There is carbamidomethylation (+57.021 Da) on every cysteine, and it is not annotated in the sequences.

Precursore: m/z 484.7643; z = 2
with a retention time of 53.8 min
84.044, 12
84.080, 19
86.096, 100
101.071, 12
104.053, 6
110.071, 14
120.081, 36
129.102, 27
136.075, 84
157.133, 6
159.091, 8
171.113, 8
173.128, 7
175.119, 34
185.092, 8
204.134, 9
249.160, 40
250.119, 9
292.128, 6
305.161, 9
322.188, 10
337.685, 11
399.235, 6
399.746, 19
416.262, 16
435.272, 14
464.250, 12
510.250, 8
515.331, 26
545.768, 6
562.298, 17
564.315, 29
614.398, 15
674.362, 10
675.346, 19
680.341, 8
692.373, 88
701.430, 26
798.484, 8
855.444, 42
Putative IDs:
1. LYQEIFR, very high, 99%
Calculated mass: 967.5127 Da; Mass error: +1.4 ppm; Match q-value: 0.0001; Species: Toxoplasma gondii; Order not fixed by the main ion series: none
Ions assigned:
84.044, 12 imm E-H2O
84.080, 19 ?
86.096, 100 imm L/I
101.071, 12 imm Q
104.053, 6 ?
110.071, 14 ?
120.081, 36 imm F
129.102, 27 ?
136.075, 84 imm Y
157.133, 6 ?
159.091, 8 ?
171.113, 8 ?
173.128, 7 ?
175.119, 34 y1
185.092, 8 ?
204.134, 9 ?
249.160, 40 a2
250.119, 9 ?
292.128, 6 int. YQ
305.161, 9 y2-NH3
322.188, 10 y2
337.685, 11 y5-H2O++
399.235, 6 ?
399.746, 19 ?
416.262, 16 ?
435.272, 14 y3
464.250, 12 ?
510.250, 8 ?
515.331, 26 ?
545.768, 6 ?
562.298, 17 ?
564.315, 29 y4
614.398, 15 ?
674.362, 10 y5-H2O
675.346, 19 y5-NH3
680.341, 8 ?
692.373, 88 y5
701.430, 26 ?
798.484, 8 ?
855.444, 42 y6

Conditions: Derived from Toxoplasma gondii ME49. Sample details: strain: ME49; extract: in-gel tryptic digest. Peptides were generated by digestion with trypsin. Tandem mass spectra were obtained on Orbitrap Eclipse.